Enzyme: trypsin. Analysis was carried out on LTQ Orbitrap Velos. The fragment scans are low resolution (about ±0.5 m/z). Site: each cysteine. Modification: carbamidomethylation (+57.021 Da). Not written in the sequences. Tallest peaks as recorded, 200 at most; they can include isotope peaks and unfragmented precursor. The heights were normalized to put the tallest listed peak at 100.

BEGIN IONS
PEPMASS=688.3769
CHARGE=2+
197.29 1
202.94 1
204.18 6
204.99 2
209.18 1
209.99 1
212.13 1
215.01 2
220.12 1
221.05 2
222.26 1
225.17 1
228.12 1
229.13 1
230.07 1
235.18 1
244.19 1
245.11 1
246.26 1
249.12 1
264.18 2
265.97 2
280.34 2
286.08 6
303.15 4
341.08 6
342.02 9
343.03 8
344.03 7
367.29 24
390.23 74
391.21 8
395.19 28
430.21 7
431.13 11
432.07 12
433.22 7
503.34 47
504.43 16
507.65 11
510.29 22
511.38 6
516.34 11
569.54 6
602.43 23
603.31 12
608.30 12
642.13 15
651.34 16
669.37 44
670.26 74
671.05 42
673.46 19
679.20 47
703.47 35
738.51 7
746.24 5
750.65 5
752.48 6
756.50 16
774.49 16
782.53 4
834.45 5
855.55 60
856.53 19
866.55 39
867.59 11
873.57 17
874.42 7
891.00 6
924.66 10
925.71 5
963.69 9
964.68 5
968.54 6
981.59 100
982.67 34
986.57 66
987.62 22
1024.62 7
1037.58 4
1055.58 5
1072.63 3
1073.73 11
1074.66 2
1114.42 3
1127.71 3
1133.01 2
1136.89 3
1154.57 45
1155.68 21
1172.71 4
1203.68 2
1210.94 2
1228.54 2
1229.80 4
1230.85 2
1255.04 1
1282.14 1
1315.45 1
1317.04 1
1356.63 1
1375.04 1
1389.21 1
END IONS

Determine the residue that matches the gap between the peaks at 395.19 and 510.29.
Taking the difference yields 115.10, in agreement with aspartate (D), residue mass 115.03.

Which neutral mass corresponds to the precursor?
1374.739 Da. Working: subtract the proton mass 1.00728 from the m/z, then multiply by 2.

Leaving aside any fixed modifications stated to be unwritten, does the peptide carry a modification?
Yes, modified as follows: cyclisation to pyroglutamate on the N-terminus.

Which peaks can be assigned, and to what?
y2 204.18 | y3 303.15 | y4 390.23 | y5 503.34 | y6 602.43 | y7 703.47 | y8 866.55 | y9 981.59 | b4 395.19 | b5 510.29 | b6 673.46 | b7 774.49 | b8 873.57 | b9 986.57 | b10 1073.73 | b11 1172.71 | b12 1229.80 | b3-H2O 264.18 | b7-H2O 756.50 | b8-H2O 855.55 | b9-H2O 968.54 | b10-H2O 1055.58 | b11-H2O 1154.57 | a4 367.29 | precursor-H2O 2+ 679.20 | y4 isotope 391.21 | y5 isotope 504.43 | b5 isotope 511.38 | y6 isotope 603.31 | b8-H2O isotope 856.53 | y8 isotope 867.59 | b8 isotope 874.42 | y9 isotope 982.67 | b9 isotope 987.62 | b10 isotope 1074.66 | b12 isotope 1230.85

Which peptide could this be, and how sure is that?
1) (pyro)-QLGIDYTVISVGK - 99%

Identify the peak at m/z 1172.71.
m/z 1172.71, ion b11, the first 11 residues (QLGIDYTVISV), charge 1+.

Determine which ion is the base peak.
m/z 981.59 represents y9, namely the last 9 residues (DYTVISVGK), charge 1+.